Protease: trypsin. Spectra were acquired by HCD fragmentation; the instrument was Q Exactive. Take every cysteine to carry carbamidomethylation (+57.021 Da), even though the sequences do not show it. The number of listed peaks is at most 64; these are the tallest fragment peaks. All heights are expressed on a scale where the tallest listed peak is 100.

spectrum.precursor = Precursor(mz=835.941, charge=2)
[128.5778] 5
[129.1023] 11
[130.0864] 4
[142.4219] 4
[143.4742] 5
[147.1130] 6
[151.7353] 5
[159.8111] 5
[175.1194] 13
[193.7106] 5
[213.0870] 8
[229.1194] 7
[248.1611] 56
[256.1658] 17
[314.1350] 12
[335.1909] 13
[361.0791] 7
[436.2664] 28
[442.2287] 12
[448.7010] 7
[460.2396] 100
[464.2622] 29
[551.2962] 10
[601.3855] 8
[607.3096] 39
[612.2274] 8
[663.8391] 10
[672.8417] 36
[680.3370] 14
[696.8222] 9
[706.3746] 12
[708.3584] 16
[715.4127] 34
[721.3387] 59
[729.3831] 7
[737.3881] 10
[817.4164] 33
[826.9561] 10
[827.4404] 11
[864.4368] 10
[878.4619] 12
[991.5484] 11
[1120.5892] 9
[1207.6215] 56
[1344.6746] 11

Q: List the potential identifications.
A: AALAHSEIATTQAASTK
Confidence: secure

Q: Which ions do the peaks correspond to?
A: 147.11 is y1; 248.16 is y2; 335.19 is y3; 706.37 is y7; 878.46 is y9; 991.55 is y10; 1120.59 is y11; 1207.62 is y12; 1344.67 is y13; 672.84 is y13^2; 708.36 is y14^2; 256.17 is b3; 464.26 is b5; 551.30 is b6; 680.34 is b7; 129.10 is y1-H2O; 130.09 is y1-NH3; 460.24 is y5-NH3; 663.84 is y13-H2O^2; 436.27 is a5

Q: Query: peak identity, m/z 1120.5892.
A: The annotation at m/z 1120.5892 is y11, which stands for the last 11 residues (EIATTQAASTK), charge 1+.

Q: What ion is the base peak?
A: m/z 460.2396 is due to y5-NH3, that is, the last 5 residues (AASTK), charge 1+ after loss of ammonia.